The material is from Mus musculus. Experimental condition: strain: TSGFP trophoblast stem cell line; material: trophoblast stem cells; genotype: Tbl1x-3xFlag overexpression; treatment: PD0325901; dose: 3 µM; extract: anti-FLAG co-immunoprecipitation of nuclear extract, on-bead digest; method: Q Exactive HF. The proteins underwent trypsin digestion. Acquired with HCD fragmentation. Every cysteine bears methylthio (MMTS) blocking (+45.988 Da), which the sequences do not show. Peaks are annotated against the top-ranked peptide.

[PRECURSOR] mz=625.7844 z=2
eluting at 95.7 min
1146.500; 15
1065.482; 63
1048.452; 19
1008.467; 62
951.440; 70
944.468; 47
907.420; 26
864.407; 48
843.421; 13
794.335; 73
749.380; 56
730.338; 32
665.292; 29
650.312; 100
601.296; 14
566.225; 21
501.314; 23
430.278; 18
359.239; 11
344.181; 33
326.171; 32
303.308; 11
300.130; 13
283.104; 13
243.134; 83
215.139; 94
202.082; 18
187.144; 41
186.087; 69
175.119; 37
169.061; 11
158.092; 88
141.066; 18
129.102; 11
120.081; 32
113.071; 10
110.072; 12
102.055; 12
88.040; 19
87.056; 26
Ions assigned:
  175.119 y1
  359.239 y3
  430.278 y4
  501.314 y5
  650.312 y6
  749.380 y7
  864.407 y8
  951.440 y9
  1065.482 y10
  186.087 b2
  300.130 b3
  1048.452 y10-NH3
  169.061 b2-NH3
  283.104 b3-NH3
  87.056 a1
  158.092 a2
  202.082 NS internal
  88.040 imm(D)
Sequence: NANSDVCAAALR (prob. 0.99)
Modifications: only the fixed ones
Elemental formula: C48H83N17O18S2
Theoretical neutral mass: 1249.5543 Da
Share of listed intensity explained: 49%
Bond coverage: 9 of 11
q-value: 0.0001
From protein: Proline-, glutamic acid- and leucine-rich protein 1 (Pelp1, Q9DBD5)
Protein positions: 517-528
Species: Mus musculus
Stretches of unproven order: N1-A2, A10-L11